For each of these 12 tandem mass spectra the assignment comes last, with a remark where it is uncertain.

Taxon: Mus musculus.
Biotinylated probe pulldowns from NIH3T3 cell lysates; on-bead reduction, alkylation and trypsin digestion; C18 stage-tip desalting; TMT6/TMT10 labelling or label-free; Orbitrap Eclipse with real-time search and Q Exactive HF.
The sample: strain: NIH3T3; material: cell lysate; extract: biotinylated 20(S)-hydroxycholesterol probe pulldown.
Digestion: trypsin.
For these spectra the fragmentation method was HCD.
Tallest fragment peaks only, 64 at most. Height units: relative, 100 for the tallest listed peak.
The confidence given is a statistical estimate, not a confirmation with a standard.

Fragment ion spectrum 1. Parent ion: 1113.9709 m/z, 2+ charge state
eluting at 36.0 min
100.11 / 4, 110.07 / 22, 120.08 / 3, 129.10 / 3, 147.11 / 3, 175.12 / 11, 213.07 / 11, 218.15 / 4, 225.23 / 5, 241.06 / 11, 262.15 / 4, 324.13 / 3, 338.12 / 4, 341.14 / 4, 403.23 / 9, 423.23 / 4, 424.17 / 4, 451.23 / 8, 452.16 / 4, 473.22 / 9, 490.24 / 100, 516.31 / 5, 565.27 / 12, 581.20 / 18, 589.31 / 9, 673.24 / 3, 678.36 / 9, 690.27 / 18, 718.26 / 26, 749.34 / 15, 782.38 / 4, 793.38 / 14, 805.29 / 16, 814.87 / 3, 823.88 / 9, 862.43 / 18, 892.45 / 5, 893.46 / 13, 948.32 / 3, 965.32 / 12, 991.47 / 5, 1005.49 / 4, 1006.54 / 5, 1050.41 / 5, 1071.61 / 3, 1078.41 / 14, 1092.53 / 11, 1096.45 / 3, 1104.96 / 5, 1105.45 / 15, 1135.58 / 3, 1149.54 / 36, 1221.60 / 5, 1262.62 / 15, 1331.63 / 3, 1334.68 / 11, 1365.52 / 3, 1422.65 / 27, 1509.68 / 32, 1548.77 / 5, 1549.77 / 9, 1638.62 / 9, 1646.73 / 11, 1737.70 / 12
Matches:
1. C(+39.99)PPNEHSC(+57.02)LGTELC(+57.02)VPMSR | 0.75
2. other | 0.25
Ions assigned:
- y1, 175.12
- y2, 262.15
- y4, 490.24
- y5, 589.31
- y6, 749.34
- y7, 862.43
- y8, 991.47
- y10, 1149.54
- y11, 1262.62
- y12, 1422.65
- y13, 1509.68
- y14²⁺, 823.88
- b2, 241.06
- b3, 338.12
- b4, 452.16
- b5, 581.20
- b6, 718.26
- b7, 805.29
- b8, 965.32
- b9, 1078.41
- b12, 1365.52
- b14, 1638.62
- b15, 1737.70
- y4-NH3, 473.22
- y14-H2O²⁺, 814.87
- a2, 213.07
- a4, 424.17
- a6, 690.27
- a9, 1050.41
- precursor-H2O²⁺, 1104.96
- precursor-NH3²⁺, 1105.45
- internal PNE, 341.14
- immonium H, 110.07

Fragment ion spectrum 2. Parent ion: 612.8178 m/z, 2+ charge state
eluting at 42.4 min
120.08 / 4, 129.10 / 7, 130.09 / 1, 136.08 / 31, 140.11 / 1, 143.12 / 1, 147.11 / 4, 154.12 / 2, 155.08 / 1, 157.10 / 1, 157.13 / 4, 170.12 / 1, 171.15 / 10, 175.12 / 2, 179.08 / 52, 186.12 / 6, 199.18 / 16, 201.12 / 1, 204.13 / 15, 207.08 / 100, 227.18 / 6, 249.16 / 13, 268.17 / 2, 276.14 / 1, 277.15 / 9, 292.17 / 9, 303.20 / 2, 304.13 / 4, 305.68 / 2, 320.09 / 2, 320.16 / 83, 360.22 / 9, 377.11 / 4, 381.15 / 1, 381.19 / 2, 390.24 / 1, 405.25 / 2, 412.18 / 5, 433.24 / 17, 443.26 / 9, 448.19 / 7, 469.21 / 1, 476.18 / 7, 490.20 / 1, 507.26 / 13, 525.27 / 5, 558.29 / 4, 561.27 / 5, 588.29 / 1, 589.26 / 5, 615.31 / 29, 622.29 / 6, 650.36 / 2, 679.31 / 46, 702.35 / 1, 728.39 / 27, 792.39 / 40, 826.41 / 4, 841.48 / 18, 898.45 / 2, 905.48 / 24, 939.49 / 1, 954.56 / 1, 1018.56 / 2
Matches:
1. (+43.01)-YIIIGDM(+15.99)GVGK | 0.90
Molecular formula: C54H89N13O17S | Order taken from the database: none
Ions assigned:
- y1, 147.11
- y2, 204.13
- y3, 303.20
- y4, 360.22
- y5, 507.26
- y6, 622.29
- y7, 679.31
- y8, 792.39
- y9, 905.48
- y10, 1018.56
- b1, 207.08
- b2, 320.16
- b3, 433.24
- y1-H2O, 129.10
- y1-NH3, 130.09
- y2-H2O, 186.12
- y5-CH4SO, 443.26
- y6-CH4SO, 558.29
- y7-CH4SO, 615.31
- y8-CH4SO, 728.39
- y9-CH4SO, 841.48
- y10-CH4SO, 954.56
- a1, 179.08
- a2, 292.17
- a3, 405.25
- internal GV, 157.10
- internal II-CO, 199.18
- internal II, 227.18
- internal M(+15.99)GV, 304.13
- internal GDM(+15.99), 320.09
- internal GDM(+15.99)G, 377.11
- immonium Y, 136.08

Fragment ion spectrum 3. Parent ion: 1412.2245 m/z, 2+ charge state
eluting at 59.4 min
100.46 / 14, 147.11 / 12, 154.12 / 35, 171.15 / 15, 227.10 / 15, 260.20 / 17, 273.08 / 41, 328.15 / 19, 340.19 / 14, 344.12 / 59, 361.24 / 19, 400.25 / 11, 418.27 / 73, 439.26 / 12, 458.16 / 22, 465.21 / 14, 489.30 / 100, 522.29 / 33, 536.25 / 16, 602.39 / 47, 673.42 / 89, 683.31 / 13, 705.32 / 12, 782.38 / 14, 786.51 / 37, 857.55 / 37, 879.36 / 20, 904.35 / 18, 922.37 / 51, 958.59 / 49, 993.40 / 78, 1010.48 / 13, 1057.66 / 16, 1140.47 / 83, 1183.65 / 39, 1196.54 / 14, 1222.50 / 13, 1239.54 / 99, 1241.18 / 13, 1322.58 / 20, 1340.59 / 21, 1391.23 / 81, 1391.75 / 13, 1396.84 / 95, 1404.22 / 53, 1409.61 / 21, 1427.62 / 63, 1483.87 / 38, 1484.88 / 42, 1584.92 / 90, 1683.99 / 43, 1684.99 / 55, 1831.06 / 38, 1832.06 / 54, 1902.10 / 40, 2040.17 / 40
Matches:
1. (+43.01)-NDANPETHAFVTSPEIVTALAIAGTLK | 0.85
2. other | 0.15
Molecular formula: C124H199N33O42 | Order taken from the database: N1-D2, P5-H8, P14-I16
Ions assigned:
- y1, 147.11
- y2, 260.20
- y3, 361.24
- y4, 418.27
- y5, 489.30
- y6, 602.39
- y7, 673.42
- y8, 786.51
- y9, 857.55
- y10, 958.59
- y11, 1057.66
- y14, 1396.84
- y15, 1483.87
- y16, 1584.92
- y17, 1683.99
- y18, 1831.06
- y19, 1902.10
- y23²⁺, 1183.65
- b2, 273.08
- b3, 344.12
- b4, 458.16
- b8, 922.37
- b9, 993.40
- b10, 1140.47
- b11, 1239.54
- b12, 1340.59
- b13, 1427.62
- y4-H2O, 400.25
- b8-H2O, 904.35
- b11-NH3, 1222.50
- b12-H2O, 1322.58
- b13-H2O, 1409.61
- b19-H2O²⁺, 1010.48
- internal PE, 227.10
- internal PET, 328.15
- internal PEI, 340.19
- internal PEIV, 439.26
- internal PETH, 465.21
- internal PETHA, 536.25
- internal PETHAF, 683.31
- y15 M+1, 1484.88
- y17 M+1, 1684.99
- y18 M+1, 1832.06

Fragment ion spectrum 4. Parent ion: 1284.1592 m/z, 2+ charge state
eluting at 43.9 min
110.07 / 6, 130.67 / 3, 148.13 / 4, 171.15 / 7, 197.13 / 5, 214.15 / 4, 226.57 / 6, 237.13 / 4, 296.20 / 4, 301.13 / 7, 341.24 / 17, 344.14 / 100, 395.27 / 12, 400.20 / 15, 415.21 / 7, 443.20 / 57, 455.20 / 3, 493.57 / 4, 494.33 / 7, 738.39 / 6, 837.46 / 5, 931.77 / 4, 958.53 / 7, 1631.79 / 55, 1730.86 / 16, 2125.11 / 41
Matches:
1. (+43.01)-YHVPVVVVPEGSTSDTQEQAILR | 0.35
2. other | 0.65
Ions assigned:
- y8, 958.53
- y15, 1631.79
- y16, 1730.86
- y20, 2125.11
- b2, 344.14
- b3, 443.20
- b6, 738.39
- b7, 837.46
- a3, 415.21
- internal VP, 197.13
- internal HV, 237.13
- internal VPV, 296.20
- internal VPVV, 395.27
- internal PVVVV, 494.33
- immonium H, 110.07

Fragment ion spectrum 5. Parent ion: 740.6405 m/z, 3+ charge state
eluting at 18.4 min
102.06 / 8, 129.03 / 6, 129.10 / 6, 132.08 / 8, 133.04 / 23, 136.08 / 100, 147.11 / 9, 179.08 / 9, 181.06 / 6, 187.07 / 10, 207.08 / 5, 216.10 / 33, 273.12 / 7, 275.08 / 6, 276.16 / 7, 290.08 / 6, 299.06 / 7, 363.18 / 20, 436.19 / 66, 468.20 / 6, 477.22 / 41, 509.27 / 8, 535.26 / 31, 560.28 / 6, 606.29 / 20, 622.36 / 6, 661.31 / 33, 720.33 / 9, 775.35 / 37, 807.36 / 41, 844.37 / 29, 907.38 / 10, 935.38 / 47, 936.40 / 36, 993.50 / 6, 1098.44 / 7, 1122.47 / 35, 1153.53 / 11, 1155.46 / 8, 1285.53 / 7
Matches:
1. (+43.01)-YRNPSNC(+57.02)YGEESNAVC(+57.02)EK | 0.90
Molecular formula: C89H134N28O35S2 | Order taken from the database: P4-S5
Ions assigned:
- y1, 147.11
- y2, 276.16
- y3, 436.19
- y4, 535.26
- y5, 606.29
- y6, 720.33
- y7, 807.36
- y8, 936.40
- y10, 1122.47
- y11, 1285.53
- b1, 207.08
- b2, 363.18
- b3, 477.22
- b5, 661.31
- b6, 775.35
- b7, 935.38
- b7²⁺, 468.20
- b8, 1098.44
- b9, 1155.46
- y1-H2O, 129.10
- a1, 179.08
- a7, 907.38
- internal GE, 187.07
- internal SNA, 273.12
- internal NC(+57.02), 275.08
- internal C(+57.02)E, 290.08
- immonium E, 102.06
- immonium C(cam), 133.04
- immonium Y, 136.08

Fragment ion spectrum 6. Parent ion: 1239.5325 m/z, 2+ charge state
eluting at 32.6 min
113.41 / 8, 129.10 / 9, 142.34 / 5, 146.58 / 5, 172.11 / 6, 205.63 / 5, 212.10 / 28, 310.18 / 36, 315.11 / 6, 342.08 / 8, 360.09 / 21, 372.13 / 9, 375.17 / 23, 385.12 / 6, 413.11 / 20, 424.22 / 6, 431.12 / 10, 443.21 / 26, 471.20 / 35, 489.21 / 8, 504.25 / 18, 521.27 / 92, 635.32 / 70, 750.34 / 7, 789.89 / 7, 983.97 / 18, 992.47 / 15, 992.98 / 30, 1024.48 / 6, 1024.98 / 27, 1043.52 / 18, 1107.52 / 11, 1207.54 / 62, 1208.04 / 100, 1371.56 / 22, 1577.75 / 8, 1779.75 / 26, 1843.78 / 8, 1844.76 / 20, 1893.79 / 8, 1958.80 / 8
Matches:
1. C(+39.99)ESAPGC(+57.02)GVWQRPM(+15.99)IDNPNYK | 0.40
2. other | 0.60
Ions assigned:
- y2, 310.18
- y3, 424.22
- y4, 521.27
- y5, 635.32
- y6, 750.34
- y9, 1107.52
- y12, 1577.75
- y17²⁺, 1024.48
- b3, 360.09
- b4, 431.12
- b12, 1371.56
- y1-H2O, 129.10
- y4-NH3, 504.25
- y9-CH4SO, 1043.52
- b3-H2O, 342.08
- b4-H2O, 413.11
- b16-CH4SO, 1779.75
- b17-CH4SO, 1893.79
- precursor-CH4SO²⁺, 1207.54
- internal PGC(+57.02), 315.11
- internal PGC(+57.02)G, 372.13
- internal PNY, 375.17
- internal PGC(+57.02)GV, 471.20
- internal NPNY, 489.21
- precursor-CH4SO²⁺ M+1, 1208.04

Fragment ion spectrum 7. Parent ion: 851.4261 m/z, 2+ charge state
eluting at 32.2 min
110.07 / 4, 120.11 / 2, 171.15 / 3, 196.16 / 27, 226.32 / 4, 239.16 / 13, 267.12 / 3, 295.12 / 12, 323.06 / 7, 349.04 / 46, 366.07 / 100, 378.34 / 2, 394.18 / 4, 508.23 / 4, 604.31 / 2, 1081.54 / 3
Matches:
1. (+43.01)-GGHVNLTM(+15.99)LGAMQVSK | 0.20
2. (+43.01)-GGHVNLTMLGAM(+15.99)QVSK | 0.10
3. other | 0.70
The doubt is over which residue is modified.
Ions assigned (first sequence):
- y10, 1081.54
- b3, 295.12
- b4, 394.18
- b5, 508.23
- a3, 267.12
- immonium H, 110.07

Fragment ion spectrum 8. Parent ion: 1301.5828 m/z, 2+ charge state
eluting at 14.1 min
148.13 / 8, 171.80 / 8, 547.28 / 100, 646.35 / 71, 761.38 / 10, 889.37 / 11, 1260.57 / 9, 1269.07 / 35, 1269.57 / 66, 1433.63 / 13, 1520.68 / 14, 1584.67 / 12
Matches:
1. LAETEETDKSETM(+15.99)ETEDVPTSSR picked at isotope +1 | 0.60
2. other | 0.40
Ions assigned:
- y5, 547.28
- y6, 646.35
- y7, 761.38
- y14, 1584.67
- y14-CH4SO, 1520.68
- precursor-CH4SO²⁺, 1269.07
- precursor-CH4SO²⁺ M+1, 1269.57

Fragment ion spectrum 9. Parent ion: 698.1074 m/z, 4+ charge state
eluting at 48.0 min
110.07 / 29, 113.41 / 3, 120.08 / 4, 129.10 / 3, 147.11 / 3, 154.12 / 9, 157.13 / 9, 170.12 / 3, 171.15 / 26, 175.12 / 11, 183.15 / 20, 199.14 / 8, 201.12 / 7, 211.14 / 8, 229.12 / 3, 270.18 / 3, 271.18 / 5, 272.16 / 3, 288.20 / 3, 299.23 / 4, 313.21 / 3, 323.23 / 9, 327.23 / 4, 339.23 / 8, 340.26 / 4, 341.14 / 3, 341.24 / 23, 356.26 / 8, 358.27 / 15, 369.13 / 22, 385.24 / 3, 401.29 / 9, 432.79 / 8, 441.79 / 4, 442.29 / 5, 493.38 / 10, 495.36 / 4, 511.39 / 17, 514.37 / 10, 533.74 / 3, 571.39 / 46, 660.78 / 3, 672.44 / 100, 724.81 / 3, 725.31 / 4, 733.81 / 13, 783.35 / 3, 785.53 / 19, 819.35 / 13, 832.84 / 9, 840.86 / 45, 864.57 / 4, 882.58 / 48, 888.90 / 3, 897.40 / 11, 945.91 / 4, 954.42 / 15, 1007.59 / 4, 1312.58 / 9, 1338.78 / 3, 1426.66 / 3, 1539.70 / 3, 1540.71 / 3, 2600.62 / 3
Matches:
1. (+43.01)-GMHPNKEEHESFVDINPLTGIILR | 0.80
2. other | 0.20
Ions assigned:
- y1, 175.12
- y2, 288.20
- y3, 401.29
- y4, 514.37
- y5, 571.39
- y6, 672.44
- y7, 785.53
- y8, 882.58
- y8²⁺, 441.79
- b3, 369.13
- b12²⁺, 733.81
- b13²⁺, 783.35
- b14²⁺, 840.86
- b15²⁺, 897.40
- b16²⁺, 954.42
- y2-NH3, 271.18
- y8-H2O, 864.57
- y8-H2O²⁺, 432.79
- b7-H2O, 819.35
- b12-H2O²⁺, 724.81
- b16-NH3²⁺, 945.91
- a3, 341.14
- internal PL-CO, 183.15
- internal DI-CO, 201.12
- internal PL, 211.14
- internal DI, 229.12
- internal LTG, 272.16
- internal IIL, 340.26
- internal LTGI, 385.24
- immonium H, 110.07
- immonium F, 120.08
- b12-H2O²⁺ M+1, 725.31

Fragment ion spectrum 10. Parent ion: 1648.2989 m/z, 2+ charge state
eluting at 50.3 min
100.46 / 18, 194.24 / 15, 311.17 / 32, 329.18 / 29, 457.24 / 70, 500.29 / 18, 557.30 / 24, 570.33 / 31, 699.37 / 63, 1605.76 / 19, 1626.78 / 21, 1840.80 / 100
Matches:
1. (+43.01)-VSVQLEASPAFLAVPEKEQETYC(+57.02)IC(+57.02)GNGR | 0.40
2. other | 0.60
Ions assigned:
- y15, 1840.80
- b3, 329.18
- b4, 457.24
- b5, 570.33
- b6, 699.37
- b3-H2O, 311.17
- internal PAFLA, 500.29

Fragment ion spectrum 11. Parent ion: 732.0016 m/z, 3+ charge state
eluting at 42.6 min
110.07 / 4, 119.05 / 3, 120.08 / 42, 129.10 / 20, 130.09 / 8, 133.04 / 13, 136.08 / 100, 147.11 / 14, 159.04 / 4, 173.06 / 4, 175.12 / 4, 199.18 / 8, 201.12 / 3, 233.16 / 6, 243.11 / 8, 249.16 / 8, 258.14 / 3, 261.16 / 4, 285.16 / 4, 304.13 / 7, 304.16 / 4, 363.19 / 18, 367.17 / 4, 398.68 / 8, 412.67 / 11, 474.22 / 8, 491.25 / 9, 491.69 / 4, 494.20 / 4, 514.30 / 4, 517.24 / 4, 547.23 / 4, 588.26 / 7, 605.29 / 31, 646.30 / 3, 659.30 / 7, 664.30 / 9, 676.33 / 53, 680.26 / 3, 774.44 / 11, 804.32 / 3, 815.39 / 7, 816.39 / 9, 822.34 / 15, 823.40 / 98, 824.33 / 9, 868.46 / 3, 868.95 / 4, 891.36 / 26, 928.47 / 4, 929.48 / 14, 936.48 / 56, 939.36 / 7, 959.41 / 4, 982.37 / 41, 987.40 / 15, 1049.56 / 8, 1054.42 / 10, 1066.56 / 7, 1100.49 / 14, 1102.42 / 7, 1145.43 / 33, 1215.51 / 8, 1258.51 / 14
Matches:
1. (+43.01)-DPNDHTVC(+57.02)YLLFANQSEK | 0.70
2. other | 0.30
Ions assigned:
- y1, 147.11
- y3, 363.19
- y4, 491.25
- y5, 605.29
- y6, 676.33
- y7, 823.40
- y8, 936.48
- y9, 1049.56
- b1, 159.04
- b7, 822.34
- b8, 982.37
- b8²⁺, 491.69
- b9, 1145.43
- b10, 1258.51
- y1-H2O, 129.10
- y1-NH3, 130.09
- y2-H2O, 258.14
- y4-NH3, 474.22
- y5-NH3, 588.26
- y6-NH3, 659.30
- b7-H2O, 804.32
- internal TV, 201.12
- internal LF-CO, 233.16
- internal NQ, 243.11
- internal LF, 261.16
- internal PNDHTV, 664.30
- immonium H, 110.07
- immonium F, 120.08
- immonium C(cam), 133.04
- immonium Y, 136.08

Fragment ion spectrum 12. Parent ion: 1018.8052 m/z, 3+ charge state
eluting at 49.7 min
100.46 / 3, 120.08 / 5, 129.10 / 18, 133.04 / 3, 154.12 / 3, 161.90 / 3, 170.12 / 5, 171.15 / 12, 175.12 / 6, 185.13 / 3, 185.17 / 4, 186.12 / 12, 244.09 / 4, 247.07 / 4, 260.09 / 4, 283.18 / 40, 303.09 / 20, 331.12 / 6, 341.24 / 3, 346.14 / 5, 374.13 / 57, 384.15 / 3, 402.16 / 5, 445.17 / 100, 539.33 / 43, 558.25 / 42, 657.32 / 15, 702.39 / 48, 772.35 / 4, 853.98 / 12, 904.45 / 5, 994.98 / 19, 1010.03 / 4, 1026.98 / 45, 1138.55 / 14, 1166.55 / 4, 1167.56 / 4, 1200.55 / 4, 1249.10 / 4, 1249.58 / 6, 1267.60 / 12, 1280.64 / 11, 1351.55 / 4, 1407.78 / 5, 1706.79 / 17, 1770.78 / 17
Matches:
1. (+43.01)-SGDAAIVDMVPGKPM(+15.99)C(+57.02)VESFSDYPPLGR | 0.90
Molecular formula: C131H204N34O44S3 | Order taken from the database: S1-D3, M9-V10, P11-K13, P14-V17, S19-F20, S21-D22, P24-G27
Ions assigned:
- y1, 175.12
- y5, 539.33
- y6, 702.39
- y8, 904.45
- y10, 1138.55
- y11, 1267.60
- y15, 1770.78
- y18²⁺, 1026.98
- b3, 303.09
- b4, 374.13
- b5, 445.17
- b6, 558.25
- b7, 657.32
- b8, 772.35
- y11-H2O, 1249.58
- y15-CH4SO, 1706.79
- y18-CH4SO²⁺, 994.98
- internal AI, 185.13
- internal GK, 186.12
- internal GDA, 244.09
- internal DM, 247.07
- internal PGK, 283.18
- internal VDM, 346.14
- immonium F, 120.08
- immonium C(cam), 133.04